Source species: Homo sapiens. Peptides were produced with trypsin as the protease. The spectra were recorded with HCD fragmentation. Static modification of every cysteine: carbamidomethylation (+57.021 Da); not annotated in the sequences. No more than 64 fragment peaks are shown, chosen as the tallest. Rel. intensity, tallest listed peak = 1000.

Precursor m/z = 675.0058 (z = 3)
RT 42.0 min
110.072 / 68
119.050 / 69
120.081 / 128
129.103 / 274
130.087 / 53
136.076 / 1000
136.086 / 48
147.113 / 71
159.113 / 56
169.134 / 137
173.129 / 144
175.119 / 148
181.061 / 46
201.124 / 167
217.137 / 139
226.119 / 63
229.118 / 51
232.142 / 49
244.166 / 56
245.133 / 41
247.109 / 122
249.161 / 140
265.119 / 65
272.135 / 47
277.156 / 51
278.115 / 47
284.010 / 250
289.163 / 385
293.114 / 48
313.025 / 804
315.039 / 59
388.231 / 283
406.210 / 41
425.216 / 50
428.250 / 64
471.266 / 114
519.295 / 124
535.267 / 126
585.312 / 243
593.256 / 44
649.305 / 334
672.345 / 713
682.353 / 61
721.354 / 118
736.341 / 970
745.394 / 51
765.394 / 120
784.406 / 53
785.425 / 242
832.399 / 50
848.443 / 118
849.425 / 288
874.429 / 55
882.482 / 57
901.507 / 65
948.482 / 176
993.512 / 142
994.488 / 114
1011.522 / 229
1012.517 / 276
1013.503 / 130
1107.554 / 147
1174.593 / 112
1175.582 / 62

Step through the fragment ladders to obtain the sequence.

The 3+ precursor ion, m/z 675.0058, has neutral mass 2021.996 Da.

y series, read from the C-terminus, beginning at water plus a proton (19.018):
y1 175.119: +156.101 = R
y2 232.142: +57.023 = G
y3 289.163: +57.021 = G
y4 388.231: +99.068 = V
y5 535.267: +147.036 = M(+15.99)
y6 649.305: +114.038 = N
y7 736.341: +87.036 = S
y8 849.425: +113.084 = L/I
Interval from the last y ion to the full peptide (MH+): 1173.58 = a gap, left open

b ions read from the N-terminal end; the starting point is a proton (1.007):
b2 278.115: +277.108 = a gap consistent with N + Y
b3 406.210: +128.095 = K
b4 519.295: +113.085 = L/I
b5 682.353: +163.058 = Y
b7 882.482: +200.129 = a gap consistent with L/I + S, or T + V
b8 1011.522: +129.040 = E
b9 1174.593: +163.071 = Y

So far the sequence reads (277.108 Da)KLY(200.129 Da)EYLSNM[Oxidation]VGGR, with masses in place of the unread parts. I and L are not distinguished.

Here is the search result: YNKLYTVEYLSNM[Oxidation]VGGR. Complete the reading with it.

YN weighs 277.106, for the gap of 277.108.
TV weighs 200.116, for the gap of 200.129.
Peptide mass: 2021.988 Da (calculated).

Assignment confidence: very strong
Fragment annotation: 175.119 (y1 +R), 232.142 (y2 +G), 289.163 (y3 +G), 388.231 (y4 +V), 535.267 (y5 +M[Oxidation]), 649.305 (y6 +N), 736.341 (y7 +S), 849.425 (y8 +L), 425.216 (y8^2), 278.115 (b2 +YN), 406.210 (b3 +K), 519.295 (b4 +L), 682.353 (b5 +Y), 882.482 (b7 +TV), 1011.522 (b8 +E), 1174.593 (b9 +Y), 272.135 (y3-NH3), 471.266 (y5-CH4SO), 585.312 (y6-CH4SO), 672.345 (y7-CH4SO), 785.425 (y8-CH4SO), 832.399 (y8-NH3), 765.394 (b6-H2O), 993.512 (b8-H2O), 994.488 (b8-NH3), 173.129 (internal TV-CO), 201.124 (internal TV), 229.118 (internal VE), 247.109 (internal YT-H2O), 249.161 (internal LY-CO), 265.119 (internal YT), 277.156 (internal LY), 293.114 (internal EY), 136.076 (Y immonium), 1012.517 (b8+i)